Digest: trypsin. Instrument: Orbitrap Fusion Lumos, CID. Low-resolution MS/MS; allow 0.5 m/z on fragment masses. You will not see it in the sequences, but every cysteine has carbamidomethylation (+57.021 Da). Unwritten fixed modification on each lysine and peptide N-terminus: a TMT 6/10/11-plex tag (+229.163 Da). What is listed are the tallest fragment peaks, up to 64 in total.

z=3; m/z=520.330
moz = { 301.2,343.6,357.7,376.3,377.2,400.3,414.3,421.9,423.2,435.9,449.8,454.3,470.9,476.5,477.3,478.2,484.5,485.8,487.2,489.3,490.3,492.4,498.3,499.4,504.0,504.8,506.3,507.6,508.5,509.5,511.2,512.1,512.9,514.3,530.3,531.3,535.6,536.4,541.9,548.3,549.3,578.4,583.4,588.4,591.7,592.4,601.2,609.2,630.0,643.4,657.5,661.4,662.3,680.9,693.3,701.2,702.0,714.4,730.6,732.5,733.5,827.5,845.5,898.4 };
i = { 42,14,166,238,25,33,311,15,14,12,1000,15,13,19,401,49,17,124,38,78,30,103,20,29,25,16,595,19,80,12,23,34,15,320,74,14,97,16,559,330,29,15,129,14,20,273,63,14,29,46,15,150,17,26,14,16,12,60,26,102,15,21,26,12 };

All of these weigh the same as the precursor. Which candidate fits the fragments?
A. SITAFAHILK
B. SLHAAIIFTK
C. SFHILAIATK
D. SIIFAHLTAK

The peptide is SFHILAIATK (C).

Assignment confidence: very strong, 98%
Peak identities: 301.2 b3++, 357.7 b4++ or y5-H2O++, 376.3 y1, 377.2 y1 M+1, 414.3 b5++, 449.8 b6++, 477.3 y2, 478.2 y2 M+1, 506.3 b7++, 514.3 precursor-H2O+++, 530.3 y3-H2O, 531.3 y3-H2O M+1, 541.9 b8++, 548.3 y3, 549.3 y3 M+1, 583.4 b9-H2O++ or b3-H2O, 592.4 b9++, 601.2 b3, 643.4 y4-H2O, 661.4 y4, 662.3 y4 M+1, 714.4 b4, 732.5 y5, 733.5 y5 M+1, 827.5 b5, 845.5 y6